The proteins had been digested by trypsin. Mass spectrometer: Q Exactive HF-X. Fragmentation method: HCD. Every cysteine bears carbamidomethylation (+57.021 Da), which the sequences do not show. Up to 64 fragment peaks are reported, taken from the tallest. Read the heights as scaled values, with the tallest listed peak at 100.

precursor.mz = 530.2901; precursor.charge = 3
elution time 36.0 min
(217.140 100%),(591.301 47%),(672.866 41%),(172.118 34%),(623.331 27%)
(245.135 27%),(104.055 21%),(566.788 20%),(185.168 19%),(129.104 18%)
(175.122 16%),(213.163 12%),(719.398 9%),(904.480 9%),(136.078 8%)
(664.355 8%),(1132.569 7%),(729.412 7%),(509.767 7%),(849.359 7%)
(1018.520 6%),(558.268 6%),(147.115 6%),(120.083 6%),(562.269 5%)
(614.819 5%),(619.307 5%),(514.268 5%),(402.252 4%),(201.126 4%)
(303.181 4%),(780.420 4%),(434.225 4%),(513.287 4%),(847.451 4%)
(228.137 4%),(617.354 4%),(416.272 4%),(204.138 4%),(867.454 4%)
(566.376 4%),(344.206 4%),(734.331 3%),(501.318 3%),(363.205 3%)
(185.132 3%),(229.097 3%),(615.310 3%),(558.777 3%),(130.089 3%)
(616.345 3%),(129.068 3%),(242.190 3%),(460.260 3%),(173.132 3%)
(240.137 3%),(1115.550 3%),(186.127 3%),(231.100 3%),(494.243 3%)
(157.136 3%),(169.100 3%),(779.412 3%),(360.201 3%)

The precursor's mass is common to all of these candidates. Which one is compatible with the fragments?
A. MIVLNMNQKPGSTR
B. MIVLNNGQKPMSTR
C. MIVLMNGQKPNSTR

MIVLNNGQKPMSTR, candidate B. Count the b and y ions that match: 11 for A, 17 for B and 9 for C.

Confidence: very high
Peaks accounted for:
a2: 217.14
y5: 591.30
y12++: 672.87
y11++: 623.33
b2: 245.14
imm. M: 104.06
y10++: 566.79
internal-IV-CO: 185.17
y1: 175.12
internal-IV: 213.16
y6: 719.40
y8: 904.48
y12-NH3++: 664.36
y10: 1132.57
y13++: 729.41
y9++: 509.77
y9: 1018.52
y11-NH3++: 614.82
y7: 847.45
internal-LN: 228.14
b3: 344.21
y3: 363.21
internal-NN: 229.10
y10-NH3: 1115.55
y4: 494.24
y6++: 360.20